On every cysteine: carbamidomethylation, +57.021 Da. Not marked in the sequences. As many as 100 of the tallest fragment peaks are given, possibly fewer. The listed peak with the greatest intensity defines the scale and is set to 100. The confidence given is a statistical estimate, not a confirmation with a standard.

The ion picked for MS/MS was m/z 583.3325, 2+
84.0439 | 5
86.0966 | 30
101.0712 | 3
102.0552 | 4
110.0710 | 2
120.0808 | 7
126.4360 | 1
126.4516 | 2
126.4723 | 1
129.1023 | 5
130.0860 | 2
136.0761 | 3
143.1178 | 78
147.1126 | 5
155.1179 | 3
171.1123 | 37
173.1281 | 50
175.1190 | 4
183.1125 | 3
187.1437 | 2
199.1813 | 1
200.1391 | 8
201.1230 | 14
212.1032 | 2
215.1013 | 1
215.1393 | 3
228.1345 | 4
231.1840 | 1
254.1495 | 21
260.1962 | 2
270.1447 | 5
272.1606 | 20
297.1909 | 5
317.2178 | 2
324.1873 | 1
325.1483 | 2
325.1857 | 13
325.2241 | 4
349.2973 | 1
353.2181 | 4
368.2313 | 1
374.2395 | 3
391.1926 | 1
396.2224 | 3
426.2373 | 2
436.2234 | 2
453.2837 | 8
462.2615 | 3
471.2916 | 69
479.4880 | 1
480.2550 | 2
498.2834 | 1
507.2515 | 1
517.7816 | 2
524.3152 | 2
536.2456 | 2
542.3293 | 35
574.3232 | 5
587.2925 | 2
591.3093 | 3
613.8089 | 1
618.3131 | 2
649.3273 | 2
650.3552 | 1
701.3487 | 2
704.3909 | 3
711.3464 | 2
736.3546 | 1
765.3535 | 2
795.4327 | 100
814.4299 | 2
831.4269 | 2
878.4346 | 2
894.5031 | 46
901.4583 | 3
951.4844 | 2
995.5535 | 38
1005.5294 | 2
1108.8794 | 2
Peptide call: GITVN[Ammonia-loss]GVAPGGIK [moderate]
Interpreted peaks:
y1: 147.1126
y2: 260.1962
y3: 317.2178
y4: 374.2395
y5: 471.2916
y6: 542.3293
y9: 795.4327
y10: 894.5031
y11: 995.5535
y11^2: 498.2834
b2: 171.1123
b3: 272.1606
y1-H2O: 129.1023
y1-NH3: 130.0860
b3-H2O: 254.1495
b4-H2O: 353.2181
b6-H2O: 507.2515
b10-H2O: 831.4269
a2: 143.1178
precursor-H2O^2: 574.3232
internal TV-CO: 173.1281
internal TV-H2O: 183.1125
internal IT-CO: 187.1437
internal TV: 201.1230
internal PGG: 212.1032
internal IT: 215.1393
internal GVA: 228.1345
internal N[Ammonia-loss]GVA: 325.1483
internal GVAP: 325.1857
imm L/I: 86.0966

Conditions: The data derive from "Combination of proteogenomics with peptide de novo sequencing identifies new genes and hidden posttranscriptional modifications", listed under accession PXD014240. Material from Sordaria macrospora was analysed. Recorded for this sample: strain: R19027 (wild type); genotype: wild type; genome: PRJNA391581; material: mycelium; time: 7 days; medium: BMM liquid medium; method: trypsin digestion, pH 8. The peptides result from digestion with trypsin.